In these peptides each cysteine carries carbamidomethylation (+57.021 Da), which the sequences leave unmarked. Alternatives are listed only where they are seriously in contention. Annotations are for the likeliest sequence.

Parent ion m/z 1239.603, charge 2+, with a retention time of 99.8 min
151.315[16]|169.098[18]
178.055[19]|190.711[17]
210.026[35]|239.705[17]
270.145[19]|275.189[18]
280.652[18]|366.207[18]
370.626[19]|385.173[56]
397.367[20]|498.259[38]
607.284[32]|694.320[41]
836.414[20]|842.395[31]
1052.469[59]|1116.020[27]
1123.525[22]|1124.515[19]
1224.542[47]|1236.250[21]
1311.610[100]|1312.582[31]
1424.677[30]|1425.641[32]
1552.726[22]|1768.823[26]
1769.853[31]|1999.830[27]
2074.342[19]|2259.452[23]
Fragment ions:
607.284 → y6
694.320 → y7
1052.469 → y11
1123.525 → y12
1224.542 → y13
1311.610 → y14
1424.677 → y15
1552.726 → y16
1768.823 → y18
1124.515 → y23-H2O^2
169.098 → int. PA
270.145 → int. PAT
385.173 → int. PATD
498.259 → int. PATDL
Plausible peptides:
  VIPATDLSEQISTAGTEASGTGNMK	good
Molecular formula: C102H172N28O41S
Theoretical neutral mass: 2477.1955 Da
Matched intensity: 54%
Bonds covered: 9 of 24
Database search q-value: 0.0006
Protein's organism: Homo sapiens
Order taken from the database: V1-L7, S8-E9, G15-A18, G20-K25

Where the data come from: Derived from Homo sapiens. Recorded for this sample: strain: Huh7.5; material: hepatoma cells; treatment: transfected with eYFP-ATZ; extract: GFP-Trap pull-down of eYFP-ATZ. Cleaved with trypsin. Fragmentation type: HCD.